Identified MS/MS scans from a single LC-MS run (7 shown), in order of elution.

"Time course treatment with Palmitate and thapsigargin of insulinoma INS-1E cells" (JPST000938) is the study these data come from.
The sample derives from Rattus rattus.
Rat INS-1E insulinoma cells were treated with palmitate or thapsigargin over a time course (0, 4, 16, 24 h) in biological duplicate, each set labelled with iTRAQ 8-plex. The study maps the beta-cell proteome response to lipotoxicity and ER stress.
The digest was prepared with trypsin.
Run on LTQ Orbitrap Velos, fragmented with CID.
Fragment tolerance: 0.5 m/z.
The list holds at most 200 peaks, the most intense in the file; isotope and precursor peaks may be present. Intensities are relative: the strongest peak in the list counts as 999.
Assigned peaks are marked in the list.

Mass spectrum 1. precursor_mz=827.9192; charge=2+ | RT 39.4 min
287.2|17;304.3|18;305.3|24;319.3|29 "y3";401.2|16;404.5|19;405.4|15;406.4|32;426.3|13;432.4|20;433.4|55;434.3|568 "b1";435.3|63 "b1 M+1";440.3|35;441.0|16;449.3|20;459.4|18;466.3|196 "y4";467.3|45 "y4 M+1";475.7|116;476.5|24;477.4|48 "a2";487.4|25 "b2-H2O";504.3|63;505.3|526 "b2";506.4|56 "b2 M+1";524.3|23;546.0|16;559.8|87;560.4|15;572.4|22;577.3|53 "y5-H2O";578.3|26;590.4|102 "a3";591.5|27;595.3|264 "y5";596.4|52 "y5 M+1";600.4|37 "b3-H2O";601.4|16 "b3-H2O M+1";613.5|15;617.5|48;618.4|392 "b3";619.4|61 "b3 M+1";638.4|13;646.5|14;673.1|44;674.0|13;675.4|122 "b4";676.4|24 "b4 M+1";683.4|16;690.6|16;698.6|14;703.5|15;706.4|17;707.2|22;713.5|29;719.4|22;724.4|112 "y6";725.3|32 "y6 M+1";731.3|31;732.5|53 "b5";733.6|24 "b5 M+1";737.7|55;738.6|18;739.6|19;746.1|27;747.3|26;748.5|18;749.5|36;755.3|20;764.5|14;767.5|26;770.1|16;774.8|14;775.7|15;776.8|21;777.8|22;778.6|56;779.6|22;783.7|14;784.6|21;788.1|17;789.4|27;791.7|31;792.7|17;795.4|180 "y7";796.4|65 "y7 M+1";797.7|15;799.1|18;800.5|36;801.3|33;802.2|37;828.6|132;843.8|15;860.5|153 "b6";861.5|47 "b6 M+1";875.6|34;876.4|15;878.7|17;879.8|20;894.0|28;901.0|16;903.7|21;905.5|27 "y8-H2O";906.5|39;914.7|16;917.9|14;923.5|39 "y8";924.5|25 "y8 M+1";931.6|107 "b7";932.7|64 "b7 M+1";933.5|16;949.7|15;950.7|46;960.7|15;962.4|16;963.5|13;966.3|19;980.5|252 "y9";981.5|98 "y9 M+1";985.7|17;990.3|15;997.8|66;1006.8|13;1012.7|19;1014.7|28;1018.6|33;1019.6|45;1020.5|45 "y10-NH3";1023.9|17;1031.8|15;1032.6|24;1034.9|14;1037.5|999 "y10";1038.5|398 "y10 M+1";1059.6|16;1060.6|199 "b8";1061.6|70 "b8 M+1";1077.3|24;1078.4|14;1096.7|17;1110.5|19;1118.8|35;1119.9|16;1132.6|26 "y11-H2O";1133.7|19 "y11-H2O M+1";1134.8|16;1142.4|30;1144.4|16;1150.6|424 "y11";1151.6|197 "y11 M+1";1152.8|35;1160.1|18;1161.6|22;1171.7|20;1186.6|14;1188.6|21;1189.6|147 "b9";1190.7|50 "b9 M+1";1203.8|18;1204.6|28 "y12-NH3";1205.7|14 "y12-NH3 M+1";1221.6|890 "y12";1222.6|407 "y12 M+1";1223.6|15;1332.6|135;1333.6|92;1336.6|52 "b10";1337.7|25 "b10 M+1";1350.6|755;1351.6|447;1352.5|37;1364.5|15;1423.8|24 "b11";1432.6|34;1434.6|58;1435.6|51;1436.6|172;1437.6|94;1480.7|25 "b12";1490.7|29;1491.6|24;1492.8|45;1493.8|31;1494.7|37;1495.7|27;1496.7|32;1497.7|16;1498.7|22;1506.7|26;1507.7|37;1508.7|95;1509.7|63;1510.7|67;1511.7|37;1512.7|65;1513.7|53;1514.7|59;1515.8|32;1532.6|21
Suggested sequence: [iTRAQ8plex]-EALGGQAEEFSGR - 99%
Error: -1.6 ppm
Matched intensity: 59%
Bonds covered: 12 of 12
Source protein: Cytochrome P450 (Cyp2s1, D4A820)
Neutral mass: 1653.824 Da

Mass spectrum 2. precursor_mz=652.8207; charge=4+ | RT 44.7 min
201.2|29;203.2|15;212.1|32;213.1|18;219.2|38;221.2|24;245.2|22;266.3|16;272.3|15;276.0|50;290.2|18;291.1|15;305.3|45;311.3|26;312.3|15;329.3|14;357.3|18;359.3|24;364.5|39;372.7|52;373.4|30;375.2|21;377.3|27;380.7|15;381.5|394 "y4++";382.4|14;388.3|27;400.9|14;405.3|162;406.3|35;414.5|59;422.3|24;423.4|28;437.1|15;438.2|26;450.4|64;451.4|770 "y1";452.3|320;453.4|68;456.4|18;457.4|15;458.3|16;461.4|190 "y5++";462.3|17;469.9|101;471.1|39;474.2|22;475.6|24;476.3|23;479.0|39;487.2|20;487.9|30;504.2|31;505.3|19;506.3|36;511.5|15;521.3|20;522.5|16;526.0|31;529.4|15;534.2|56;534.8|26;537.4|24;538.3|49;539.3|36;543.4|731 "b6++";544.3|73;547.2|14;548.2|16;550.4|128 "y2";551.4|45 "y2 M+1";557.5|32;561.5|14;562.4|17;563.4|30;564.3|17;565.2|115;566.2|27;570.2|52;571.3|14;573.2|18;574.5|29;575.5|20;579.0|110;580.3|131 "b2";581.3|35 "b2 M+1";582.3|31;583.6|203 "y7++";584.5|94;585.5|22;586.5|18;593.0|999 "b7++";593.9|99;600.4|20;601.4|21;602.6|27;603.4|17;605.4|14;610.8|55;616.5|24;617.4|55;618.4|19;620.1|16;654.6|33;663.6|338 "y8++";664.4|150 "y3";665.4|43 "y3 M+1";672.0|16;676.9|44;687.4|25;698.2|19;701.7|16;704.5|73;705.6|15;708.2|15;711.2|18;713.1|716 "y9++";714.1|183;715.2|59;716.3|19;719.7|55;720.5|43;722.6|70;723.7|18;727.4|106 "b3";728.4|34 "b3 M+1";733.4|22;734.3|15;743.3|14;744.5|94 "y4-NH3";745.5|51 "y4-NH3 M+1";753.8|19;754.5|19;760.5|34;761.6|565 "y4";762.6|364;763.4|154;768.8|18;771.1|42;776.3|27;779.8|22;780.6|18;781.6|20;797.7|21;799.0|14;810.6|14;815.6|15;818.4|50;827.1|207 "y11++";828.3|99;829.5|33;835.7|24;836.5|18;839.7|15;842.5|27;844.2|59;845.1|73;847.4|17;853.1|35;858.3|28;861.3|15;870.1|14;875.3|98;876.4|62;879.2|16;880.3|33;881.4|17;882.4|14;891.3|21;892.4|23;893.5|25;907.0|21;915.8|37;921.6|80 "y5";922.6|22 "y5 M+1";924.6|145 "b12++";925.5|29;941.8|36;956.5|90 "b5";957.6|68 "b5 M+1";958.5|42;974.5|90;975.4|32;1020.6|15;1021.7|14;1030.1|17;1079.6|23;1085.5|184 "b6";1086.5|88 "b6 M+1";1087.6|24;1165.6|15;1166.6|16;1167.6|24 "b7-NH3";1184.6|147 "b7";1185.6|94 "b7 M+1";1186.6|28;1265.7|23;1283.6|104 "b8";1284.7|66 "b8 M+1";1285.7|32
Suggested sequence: [iTRAQ8plex]-FQM[Oxidation]TQEVVC[Carbamidomethyl]DEC[Carbamidomethyl]PNVK[iTRAQ8plex] - 99%
Error: -2.1 ppm
Matched intensity: 53%
Bonds covered: 12 of 15
Source protein: DnaJ homolog subfamily B member 11 (Dnajb11, Q6TUG0)
Neutral mass: 2607.254 Da

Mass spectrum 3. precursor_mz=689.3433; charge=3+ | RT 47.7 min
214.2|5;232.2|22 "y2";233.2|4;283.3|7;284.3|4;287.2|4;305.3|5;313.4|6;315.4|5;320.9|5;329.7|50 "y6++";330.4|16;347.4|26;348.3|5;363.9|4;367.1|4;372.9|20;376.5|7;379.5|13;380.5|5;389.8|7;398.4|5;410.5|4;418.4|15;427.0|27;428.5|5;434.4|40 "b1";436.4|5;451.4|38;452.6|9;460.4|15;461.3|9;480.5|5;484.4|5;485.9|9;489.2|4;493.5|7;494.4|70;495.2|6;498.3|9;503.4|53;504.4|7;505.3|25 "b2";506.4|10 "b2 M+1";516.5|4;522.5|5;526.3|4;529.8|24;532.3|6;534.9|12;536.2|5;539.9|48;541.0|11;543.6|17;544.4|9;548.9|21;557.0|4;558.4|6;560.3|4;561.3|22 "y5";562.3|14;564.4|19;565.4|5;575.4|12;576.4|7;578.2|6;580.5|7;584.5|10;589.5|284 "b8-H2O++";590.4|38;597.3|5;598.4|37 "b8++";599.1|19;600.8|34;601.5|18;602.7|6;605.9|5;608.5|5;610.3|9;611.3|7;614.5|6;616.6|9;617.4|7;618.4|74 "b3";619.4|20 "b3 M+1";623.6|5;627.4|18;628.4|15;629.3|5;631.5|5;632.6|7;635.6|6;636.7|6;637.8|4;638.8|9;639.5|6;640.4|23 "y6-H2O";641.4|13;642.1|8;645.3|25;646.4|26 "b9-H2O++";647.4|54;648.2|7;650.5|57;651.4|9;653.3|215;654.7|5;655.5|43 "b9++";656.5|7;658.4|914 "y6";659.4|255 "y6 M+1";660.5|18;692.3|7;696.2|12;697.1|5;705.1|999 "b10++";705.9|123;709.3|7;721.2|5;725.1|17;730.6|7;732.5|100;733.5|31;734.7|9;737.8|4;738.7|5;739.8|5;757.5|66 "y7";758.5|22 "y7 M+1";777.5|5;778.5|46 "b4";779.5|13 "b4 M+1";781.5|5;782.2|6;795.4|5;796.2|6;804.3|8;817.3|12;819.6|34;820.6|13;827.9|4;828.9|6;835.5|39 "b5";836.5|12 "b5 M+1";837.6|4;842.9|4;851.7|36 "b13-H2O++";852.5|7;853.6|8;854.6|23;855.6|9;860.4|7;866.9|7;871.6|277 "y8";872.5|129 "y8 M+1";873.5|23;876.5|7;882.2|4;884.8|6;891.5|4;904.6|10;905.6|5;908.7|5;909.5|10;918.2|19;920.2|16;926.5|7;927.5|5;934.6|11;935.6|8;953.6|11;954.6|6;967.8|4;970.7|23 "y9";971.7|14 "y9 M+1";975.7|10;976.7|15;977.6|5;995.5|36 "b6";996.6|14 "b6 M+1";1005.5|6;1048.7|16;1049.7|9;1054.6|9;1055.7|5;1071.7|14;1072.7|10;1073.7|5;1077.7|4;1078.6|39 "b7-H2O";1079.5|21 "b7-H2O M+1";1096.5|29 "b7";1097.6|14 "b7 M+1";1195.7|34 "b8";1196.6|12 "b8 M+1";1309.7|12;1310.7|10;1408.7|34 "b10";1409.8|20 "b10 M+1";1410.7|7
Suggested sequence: [iTRAQ8plex]-EALC[Carbamidomethyl]GC[Carbamidomethyl]TVNVPTLDGR - 90%
Error: -7.7 ppm
Matched intensity: 63%
Bonds covered: 12 of 15
Source protein: DnaJ heat shock protein family (Hsp40) member B1 (Dnajb1, D3ZUU5)
Neutral mass: 2065.008 Da

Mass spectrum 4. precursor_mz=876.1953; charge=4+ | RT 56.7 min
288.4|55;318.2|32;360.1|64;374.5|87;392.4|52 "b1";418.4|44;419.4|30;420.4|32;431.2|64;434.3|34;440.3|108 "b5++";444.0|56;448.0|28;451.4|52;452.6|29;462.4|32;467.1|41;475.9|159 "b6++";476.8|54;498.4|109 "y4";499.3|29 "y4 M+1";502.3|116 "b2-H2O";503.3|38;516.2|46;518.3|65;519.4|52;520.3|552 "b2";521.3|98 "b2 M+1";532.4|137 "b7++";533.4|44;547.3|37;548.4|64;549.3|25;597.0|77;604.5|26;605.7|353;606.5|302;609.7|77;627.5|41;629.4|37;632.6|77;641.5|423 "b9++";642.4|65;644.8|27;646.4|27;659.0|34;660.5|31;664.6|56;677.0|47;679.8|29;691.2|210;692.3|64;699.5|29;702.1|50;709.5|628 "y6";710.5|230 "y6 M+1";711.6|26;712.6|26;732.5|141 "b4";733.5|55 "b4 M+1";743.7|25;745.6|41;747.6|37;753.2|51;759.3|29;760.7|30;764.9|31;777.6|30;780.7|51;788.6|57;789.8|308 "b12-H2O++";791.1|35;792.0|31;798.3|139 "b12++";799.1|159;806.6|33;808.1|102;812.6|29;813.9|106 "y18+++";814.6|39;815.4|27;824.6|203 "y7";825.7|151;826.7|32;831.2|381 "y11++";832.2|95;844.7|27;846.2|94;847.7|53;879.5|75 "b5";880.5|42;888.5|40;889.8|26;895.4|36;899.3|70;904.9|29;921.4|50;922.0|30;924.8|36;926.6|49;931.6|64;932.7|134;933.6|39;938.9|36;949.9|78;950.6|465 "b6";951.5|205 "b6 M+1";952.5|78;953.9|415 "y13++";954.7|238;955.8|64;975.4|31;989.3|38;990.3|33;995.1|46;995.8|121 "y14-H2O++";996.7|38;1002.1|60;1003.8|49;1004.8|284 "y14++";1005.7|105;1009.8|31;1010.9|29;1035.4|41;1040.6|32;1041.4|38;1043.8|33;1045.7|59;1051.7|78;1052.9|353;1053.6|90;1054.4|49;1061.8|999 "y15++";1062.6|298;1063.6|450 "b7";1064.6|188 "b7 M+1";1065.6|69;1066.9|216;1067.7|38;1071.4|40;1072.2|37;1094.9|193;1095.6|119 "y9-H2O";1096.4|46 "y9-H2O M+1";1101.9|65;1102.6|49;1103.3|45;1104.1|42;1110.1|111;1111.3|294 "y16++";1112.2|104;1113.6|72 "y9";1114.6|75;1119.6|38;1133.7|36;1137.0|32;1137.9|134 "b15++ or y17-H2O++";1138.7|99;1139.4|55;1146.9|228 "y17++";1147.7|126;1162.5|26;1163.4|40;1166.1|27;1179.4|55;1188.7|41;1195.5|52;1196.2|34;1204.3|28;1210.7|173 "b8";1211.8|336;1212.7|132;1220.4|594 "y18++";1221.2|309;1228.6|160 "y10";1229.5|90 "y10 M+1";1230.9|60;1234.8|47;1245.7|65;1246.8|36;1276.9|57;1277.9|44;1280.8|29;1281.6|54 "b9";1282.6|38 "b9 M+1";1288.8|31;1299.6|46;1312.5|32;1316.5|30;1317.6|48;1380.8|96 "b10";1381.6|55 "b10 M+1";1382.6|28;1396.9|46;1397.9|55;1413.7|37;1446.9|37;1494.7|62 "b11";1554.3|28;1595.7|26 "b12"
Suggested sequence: [iTRAQ8plex]-SQPDM[Oxidation]AIM[Oxidation]AVNTFVK[iTRAQ8plex]DC[Carbamidomethyl]EDPNPLIR - 99%
Error: -1.2 ppm
Matched intensity: 48%
Bonds covered: 17 of 24
Source protein: AP-1 complex subunit beta-1 (Ap1b1, P52303)
Neutral mass: 3500.752 Da

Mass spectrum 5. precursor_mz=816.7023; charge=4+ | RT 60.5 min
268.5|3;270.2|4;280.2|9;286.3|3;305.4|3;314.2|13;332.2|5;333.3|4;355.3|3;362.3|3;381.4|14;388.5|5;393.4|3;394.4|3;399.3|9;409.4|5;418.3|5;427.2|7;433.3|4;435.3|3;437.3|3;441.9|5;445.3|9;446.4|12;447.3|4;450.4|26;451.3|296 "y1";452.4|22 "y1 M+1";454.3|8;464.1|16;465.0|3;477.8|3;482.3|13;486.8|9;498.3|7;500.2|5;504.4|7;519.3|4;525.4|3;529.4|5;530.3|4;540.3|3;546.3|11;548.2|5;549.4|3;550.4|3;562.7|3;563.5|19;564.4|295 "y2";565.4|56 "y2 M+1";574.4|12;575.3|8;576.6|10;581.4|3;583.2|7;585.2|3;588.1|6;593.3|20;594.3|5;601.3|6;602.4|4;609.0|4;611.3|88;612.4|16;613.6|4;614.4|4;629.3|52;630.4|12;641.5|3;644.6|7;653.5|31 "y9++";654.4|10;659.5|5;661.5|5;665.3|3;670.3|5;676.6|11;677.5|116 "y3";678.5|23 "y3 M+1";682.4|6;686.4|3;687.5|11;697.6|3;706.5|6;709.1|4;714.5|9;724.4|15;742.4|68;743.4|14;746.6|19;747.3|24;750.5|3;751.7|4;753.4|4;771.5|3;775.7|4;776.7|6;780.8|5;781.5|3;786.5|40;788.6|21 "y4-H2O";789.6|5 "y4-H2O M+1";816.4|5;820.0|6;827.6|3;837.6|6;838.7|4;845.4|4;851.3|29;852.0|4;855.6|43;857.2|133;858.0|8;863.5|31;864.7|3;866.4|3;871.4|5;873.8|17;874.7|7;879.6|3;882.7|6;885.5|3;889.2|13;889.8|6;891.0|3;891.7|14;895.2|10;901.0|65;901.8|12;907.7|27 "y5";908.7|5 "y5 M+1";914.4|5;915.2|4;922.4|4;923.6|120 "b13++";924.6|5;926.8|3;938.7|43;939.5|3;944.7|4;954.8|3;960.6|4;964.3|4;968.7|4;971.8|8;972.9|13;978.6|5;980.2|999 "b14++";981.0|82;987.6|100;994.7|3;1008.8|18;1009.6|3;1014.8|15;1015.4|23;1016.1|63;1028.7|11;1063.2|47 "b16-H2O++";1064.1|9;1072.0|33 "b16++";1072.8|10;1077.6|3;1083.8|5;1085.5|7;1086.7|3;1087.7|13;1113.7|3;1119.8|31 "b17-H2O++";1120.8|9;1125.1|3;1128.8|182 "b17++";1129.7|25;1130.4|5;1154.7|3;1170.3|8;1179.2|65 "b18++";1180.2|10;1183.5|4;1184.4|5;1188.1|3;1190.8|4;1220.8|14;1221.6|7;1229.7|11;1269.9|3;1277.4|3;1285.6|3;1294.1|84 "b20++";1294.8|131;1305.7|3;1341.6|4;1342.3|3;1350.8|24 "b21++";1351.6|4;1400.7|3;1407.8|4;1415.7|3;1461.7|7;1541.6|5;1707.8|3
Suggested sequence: [iTRAQ8plex]-IYTSIGEDYDERVLPSITTEILK[iTRAQ8plex] - 99%
Error: +0.1 ppm
Matched intensity: 54%
Bonds covered: 8 of 22
Neutral mass: 3262.780 Da

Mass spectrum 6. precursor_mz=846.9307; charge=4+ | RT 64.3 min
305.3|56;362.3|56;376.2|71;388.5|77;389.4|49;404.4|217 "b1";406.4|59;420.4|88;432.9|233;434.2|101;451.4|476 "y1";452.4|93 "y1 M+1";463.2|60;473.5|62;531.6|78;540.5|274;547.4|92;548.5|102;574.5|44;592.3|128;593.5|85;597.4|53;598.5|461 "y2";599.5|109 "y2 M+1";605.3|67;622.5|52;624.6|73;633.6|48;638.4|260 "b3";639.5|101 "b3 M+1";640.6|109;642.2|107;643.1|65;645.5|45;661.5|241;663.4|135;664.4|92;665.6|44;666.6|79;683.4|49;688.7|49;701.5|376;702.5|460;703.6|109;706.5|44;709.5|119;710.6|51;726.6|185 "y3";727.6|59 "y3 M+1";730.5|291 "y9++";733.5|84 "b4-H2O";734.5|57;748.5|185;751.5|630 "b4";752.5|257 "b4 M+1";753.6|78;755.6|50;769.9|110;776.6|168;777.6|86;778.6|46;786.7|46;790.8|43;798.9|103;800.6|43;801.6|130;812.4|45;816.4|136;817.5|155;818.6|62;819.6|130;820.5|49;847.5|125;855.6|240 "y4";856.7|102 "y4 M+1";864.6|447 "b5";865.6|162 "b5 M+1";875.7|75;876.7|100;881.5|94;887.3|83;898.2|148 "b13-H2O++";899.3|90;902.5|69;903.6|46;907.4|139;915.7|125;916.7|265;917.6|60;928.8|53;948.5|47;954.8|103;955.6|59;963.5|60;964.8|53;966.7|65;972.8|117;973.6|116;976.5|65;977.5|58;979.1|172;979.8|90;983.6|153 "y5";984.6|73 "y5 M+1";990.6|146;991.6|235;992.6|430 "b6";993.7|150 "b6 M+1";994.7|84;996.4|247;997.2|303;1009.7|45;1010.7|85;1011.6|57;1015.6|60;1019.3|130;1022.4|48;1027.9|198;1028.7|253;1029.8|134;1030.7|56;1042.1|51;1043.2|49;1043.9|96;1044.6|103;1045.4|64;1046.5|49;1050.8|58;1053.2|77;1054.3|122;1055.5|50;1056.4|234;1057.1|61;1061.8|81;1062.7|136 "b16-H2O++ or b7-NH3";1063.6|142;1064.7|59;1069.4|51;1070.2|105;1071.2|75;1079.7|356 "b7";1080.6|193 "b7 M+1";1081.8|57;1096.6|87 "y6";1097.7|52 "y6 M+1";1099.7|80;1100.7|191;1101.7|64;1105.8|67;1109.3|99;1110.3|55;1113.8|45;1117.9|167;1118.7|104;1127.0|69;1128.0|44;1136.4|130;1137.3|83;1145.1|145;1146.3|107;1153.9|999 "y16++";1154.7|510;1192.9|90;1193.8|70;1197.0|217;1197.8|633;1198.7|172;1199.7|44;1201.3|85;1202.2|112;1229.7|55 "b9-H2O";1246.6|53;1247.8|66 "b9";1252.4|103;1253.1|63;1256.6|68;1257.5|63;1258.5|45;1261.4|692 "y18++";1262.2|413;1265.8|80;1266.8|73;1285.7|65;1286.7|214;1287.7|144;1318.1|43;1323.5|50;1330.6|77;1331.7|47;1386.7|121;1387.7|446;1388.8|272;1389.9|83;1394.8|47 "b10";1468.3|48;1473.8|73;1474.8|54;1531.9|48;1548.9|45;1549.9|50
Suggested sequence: [iTRAQ8plex]-VSM[Oxidation]ILQSPAFC[Carbamidomethyl]EELESM[Oxidation]IQEQFK[iTRAQ8plex] - 99%
Error: +0.7 ppm
Matched intensity: 30%
Bonds covered: 15 of 22
Source protein: Alpha-adducin (Add1, Q63028)
Neutral mass: 3383.694 Da

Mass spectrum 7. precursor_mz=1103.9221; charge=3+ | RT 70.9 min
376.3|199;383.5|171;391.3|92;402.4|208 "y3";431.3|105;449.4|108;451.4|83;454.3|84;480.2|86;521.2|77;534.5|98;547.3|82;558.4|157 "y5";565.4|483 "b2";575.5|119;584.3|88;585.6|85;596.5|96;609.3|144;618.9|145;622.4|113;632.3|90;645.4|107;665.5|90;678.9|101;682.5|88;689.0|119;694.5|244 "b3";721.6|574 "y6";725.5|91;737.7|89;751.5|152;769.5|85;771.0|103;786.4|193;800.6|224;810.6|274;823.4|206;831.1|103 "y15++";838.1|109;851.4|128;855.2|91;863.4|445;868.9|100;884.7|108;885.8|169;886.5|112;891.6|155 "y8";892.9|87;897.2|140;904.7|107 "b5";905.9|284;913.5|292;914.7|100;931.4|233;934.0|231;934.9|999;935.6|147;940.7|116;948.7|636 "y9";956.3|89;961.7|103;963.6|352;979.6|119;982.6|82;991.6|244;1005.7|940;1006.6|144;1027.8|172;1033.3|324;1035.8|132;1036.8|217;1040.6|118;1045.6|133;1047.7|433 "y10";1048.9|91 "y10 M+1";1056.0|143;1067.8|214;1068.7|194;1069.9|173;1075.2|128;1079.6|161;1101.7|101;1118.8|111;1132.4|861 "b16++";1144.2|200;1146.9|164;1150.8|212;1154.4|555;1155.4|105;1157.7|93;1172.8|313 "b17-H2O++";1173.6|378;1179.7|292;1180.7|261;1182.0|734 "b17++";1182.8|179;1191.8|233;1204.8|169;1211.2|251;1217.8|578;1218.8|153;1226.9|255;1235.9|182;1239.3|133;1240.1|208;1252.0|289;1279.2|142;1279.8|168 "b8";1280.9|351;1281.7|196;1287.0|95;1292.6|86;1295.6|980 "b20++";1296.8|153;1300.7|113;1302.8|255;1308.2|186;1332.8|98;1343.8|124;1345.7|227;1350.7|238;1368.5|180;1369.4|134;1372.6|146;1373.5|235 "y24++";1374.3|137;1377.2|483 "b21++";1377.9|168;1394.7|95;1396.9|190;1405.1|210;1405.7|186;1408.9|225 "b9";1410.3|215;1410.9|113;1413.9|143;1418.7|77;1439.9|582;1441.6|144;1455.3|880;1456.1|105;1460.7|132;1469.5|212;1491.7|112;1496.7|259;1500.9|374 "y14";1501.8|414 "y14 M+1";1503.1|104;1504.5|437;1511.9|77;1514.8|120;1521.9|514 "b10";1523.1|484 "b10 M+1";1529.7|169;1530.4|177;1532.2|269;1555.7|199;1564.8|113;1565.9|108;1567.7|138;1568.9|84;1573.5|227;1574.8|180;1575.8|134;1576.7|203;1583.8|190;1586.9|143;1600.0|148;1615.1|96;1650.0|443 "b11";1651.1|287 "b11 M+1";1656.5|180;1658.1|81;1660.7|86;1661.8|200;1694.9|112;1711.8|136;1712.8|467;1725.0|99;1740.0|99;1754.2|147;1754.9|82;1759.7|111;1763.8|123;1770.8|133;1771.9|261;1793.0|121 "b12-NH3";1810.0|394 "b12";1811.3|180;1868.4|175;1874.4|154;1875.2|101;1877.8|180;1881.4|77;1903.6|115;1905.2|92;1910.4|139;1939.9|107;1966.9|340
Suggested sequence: [iTRAQ8plex]-LM[Oxidation]EPIYLVEIQC[Carbamidomethyl]PEQVVGGIYGVLNR - 99%
Error: -0.3 ppm
Matched intensity: 25%
Bonds covered: 14 of 25
Neutral mass: 3308.744 Da